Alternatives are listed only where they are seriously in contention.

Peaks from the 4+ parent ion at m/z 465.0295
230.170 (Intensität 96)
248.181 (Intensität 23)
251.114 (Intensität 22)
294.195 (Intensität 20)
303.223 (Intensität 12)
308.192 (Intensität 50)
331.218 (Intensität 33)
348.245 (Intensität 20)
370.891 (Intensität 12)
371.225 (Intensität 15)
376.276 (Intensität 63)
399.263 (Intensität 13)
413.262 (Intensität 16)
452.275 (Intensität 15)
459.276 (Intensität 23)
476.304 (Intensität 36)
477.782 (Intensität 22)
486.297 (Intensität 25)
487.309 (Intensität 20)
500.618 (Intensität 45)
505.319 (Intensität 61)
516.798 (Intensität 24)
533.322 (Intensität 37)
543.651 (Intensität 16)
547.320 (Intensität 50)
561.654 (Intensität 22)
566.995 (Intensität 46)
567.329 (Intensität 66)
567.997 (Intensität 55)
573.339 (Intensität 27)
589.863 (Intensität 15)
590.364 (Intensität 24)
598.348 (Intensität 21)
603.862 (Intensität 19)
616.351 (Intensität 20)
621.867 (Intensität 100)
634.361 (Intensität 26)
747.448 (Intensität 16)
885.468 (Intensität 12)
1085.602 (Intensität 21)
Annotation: 376.276 [y1], 505.319 [y2], 634.361 [y3], 747.448 [y4], 452.275 [y5 2+], 516.798 [y6 2+], 573.339 [y7 2+], 621.867 [y8 2+], 331.218 [b1], 459.276 [b2], 308.192 [b3 2+], 413.262 [b5 2+], 477.782 [b6 2+], 370.891 [b7 3+], 487.309 [y2-H2O], 616.351 [y3-H2O], 598.348 [b3-NH3], 547.320 [b7-NH3 2+], 603.862 [b8-NH3 2+], 303.223 [a1], 230.170 [whole tag], 371.225 [b7 3+ M+1]
Rank 1: [TMT6plex]-TQRPLERLEEK[TMT6plex] (firm, 99%)
Formula: C75[13C]8H143N21[15N]2O24 | Theoretical neutral mass: 1856.0885 Da | Precursor error: +0.2 ppm | Share of listed intensity explained: 59% | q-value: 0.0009 | From protein: Envoplakin (EVPL, Q92817) | Position in protein: 947-957 | Taxon: Homo sapiens | Neutral mass: 1856.089 Da

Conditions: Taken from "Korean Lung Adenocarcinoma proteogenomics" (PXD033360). Species sampled: Homo sapiens. Sample conditions: material: lung tissue; clinical group: never-smoker lung adenocarcinoma without EGFR or ALK alteration; extract: tryptic peptides, high-pH reversed-phase fraction, global proteome; fraction: 12. The peptides come from proteins digested with trypsin. Instrument: Q Exactive (fragmentation by HCD).